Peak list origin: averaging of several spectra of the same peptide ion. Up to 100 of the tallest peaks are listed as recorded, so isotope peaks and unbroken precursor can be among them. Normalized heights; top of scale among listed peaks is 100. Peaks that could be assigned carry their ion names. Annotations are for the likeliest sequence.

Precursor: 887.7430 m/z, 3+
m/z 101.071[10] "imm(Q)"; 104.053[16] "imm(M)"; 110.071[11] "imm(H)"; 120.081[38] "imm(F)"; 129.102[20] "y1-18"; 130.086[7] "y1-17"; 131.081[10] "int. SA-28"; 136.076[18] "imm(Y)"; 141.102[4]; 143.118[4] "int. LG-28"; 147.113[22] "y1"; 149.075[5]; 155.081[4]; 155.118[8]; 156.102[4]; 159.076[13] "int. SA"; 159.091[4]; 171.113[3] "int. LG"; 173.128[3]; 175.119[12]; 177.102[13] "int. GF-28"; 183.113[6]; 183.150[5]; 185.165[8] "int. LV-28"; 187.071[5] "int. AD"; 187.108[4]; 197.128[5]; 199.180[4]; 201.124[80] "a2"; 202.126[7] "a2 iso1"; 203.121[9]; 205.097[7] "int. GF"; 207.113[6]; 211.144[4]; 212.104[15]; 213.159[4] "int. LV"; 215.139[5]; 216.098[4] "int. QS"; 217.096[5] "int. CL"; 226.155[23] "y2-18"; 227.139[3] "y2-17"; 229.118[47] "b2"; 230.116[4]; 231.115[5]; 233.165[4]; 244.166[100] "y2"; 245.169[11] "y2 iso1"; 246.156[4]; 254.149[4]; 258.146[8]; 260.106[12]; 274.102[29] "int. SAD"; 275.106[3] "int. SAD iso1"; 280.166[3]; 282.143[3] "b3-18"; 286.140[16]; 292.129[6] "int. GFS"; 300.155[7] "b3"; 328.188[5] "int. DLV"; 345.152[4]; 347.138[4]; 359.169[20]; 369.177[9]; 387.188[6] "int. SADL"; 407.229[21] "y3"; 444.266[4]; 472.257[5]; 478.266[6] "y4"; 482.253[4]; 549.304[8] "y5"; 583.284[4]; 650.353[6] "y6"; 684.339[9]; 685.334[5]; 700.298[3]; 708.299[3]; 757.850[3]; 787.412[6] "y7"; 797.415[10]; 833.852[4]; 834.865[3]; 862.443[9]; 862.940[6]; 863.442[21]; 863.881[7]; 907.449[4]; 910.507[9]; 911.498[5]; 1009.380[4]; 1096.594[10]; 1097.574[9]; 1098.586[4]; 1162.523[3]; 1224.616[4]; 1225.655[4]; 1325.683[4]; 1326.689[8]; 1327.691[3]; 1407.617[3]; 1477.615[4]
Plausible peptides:
1. DLACLGFSADLVM[+15.9949]QSFC[+57.0215]HTAAYPK [good, 90%]
Modified residues: oxidation on M13 and carbamidomethylation on C17 | Elemental formula: C117H177N29O36S3 | Explained intensity: 61% | Backbone bonds with an ion: 9 of 23 | Taxon: Escherichia coli

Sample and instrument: Sample organism: Escherichia coli. Fragmented by HCD.